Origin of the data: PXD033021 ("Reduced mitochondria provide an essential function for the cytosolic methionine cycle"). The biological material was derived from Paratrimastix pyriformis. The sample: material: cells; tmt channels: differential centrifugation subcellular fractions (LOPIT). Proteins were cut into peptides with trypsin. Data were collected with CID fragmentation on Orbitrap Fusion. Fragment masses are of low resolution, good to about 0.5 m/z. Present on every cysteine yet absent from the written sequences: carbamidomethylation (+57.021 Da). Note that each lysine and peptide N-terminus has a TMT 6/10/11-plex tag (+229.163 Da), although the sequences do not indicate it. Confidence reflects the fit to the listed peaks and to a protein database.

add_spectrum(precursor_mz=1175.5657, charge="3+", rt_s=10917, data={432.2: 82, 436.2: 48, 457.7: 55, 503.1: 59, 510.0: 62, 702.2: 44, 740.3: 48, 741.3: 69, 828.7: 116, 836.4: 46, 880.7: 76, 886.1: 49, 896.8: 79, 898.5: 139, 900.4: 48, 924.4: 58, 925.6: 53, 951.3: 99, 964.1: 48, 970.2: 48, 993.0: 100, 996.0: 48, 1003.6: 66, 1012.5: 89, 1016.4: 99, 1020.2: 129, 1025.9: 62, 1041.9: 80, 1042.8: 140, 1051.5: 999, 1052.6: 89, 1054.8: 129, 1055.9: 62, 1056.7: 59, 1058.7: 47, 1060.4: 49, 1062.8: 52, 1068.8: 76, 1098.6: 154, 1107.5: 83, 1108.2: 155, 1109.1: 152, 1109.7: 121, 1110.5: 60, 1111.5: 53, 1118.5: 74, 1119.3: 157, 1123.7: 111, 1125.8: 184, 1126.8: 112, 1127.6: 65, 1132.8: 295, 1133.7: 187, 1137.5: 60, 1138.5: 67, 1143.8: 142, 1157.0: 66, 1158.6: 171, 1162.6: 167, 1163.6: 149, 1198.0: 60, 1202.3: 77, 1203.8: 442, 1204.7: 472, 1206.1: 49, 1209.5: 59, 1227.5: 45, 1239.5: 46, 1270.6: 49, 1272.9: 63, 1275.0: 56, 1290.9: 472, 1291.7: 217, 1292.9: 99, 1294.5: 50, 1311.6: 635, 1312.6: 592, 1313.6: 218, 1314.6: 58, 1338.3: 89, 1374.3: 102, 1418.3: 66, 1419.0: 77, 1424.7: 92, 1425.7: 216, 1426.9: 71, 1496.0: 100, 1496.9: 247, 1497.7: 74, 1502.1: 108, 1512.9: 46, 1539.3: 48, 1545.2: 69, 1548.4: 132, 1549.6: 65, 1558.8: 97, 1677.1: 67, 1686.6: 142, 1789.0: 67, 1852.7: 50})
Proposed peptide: LADLDDFIASPNTADLQAIGEECFGEALYH (90%)
PTMs: only the fixed ones
Elemental formula: C153[13C]4H235N36[15N]O53S
Bonds covered: 9 of 29
Protein: Clathrin heavy chain (PAPYR_10260, A0ABQ8U846)
Protein positions: 1191-1220
Organism: Paratrimastix pyriformis
Precursor neutral mass: 3523.675 Da
Termini: one end was not made by the enzyme
Explained peaks: y11 = 1311.6 | y12 = 1424.7 | y13 = 1496.0 | y18²⁺ = 1012.5 | b8 = 1132.8 | b9 = 1203.8 | b10 = 1290.9 | b12 = 1502.1 | b15 = 1789.0 | b18²⁺ = 1051.5 | b24²⁺ = 1419.0 | b10-H2O = 1272.9 | b15-H2O²⁺ = 886.1 | b8 M+1 = 1133.7 | y11 M+1 = 1312.6